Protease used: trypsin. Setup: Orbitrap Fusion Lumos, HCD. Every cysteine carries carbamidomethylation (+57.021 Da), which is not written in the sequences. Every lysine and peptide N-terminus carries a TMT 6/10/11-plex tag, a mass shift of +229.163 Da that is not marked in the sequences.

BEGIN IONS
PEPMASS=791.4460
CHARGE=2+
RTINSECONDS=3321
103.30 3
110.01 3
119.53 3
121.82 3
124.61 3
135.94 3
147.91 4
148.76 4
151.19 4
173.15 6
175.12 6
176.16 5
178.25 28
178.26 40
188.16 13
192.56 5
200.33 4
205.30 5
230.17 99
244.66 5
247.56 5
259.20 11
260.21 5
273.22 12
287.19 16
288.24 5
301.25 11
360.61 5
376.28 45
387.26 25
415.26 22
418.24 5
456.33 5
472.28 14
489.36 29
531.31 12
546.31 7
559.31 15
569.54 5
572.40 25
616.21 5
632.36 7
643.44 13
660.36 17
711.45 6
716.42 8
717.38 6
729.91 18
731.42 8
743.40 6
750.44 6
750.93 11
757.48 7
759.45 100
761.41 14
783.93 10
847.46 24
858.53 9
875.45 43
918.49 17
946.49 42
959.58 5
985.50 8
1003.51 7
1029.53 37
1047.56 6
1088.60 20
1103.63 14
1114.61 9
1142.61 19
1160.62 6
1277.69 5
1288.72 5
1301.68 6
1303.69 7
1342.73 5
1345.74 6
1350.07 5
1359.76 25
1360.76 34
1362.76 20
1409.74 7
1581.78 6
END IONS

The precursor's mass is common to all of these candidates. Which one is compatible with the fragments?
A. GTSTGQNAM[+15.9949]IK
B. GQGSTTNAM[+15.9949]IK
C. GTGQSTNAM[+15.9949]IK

B, i.e. GQGSTTNAM[+15.9949]IK. The number of matched b and y ions is 6 for A, 10 for B and 7 for C.

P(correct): 0.99
Peak assignments: cleaved tag (230.17) | a1 (259.20) | b1 (287.19) | y1 (376.28) | a2 (387.26) | b2 (415.26) | b3 (472.28) | y2 (489.36) | a4 (531.31) | b4 (559.31) | y3-CH4SO (572.40) | a5 (632.36) | y4-CH4SO (643.44) | b5 (660.36) | b6-H2O (743.40) | y5-CH4SO (757.48) | p-CH4SO^2+ (759.45) | b6 (761.41) | a7 (847.46) | y6-CH4SO (858.53) | b7 (875.45) | a8 (918.49) | b8 (946.49) | y7-CH4SO (959.58) | b9-CH4SO (1029.53) | y9-CH4SO (1103.63) | b10-CH4SO (1142.61) | y10-H2O (1277.69)